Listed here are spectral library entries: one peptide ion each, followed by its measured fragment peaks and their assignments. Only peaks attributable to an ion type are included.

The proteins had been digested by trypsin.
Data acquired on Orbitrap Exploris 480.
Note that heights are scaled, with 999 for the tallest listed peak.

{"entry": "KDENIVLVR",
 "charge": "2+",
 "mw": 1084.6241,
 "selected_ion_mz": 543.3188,
 "mz_values": [175.119, 213.160, 226.119, 227.103, 244.129, 245.077, 257.161, 274.187, 341.182, 355.161, 359.119, 370.245, 373.172, 387.271, 440.285, 469.312, 470.188, 472.203, 486.339, 534.313, 572.306, 583.272, 599.423, 600.297, 682.341, 696.442, 699.365, 713.466, 812.455, 824.497, 842.509, 911.518, 939.525, 940.511, 957.535, 1085.631],
 "intensity_values": [124, 12, 66, 41, 71, 10, 25, 27, 28, 18, 29, 19, 34, 99, 10, 15, 61, 23, 241, 17, 35, 27, 159, 26, 15, 25, 30, 218, 27, 34, 443, 11, 15, 45, 999, 648],
 "ann": ["y_1", "int IV", "b_2-H2O", "b_2-NH3", "b_2", "int DE", "y_2-NH3", "y_2", "b_6-H2O++", "b_3-H2O", "int DEN", "y_3-NH3", "b_3", "y_3", "int NIVL", "y_4-NH3", "b_4-NH3", "int DENI", "y_4", "precursor-H2O++", "a_5", "b_5-NH3", "y_5", "b_5", "b_6-NH3", "y_6-NH3", "b_6", "y_6", "b_7", "y_7-H2O", "y_7", "b_8", "y_8-H2O", "y_8-NH3", "y_8", "precursor"]}
Match probability: 0.99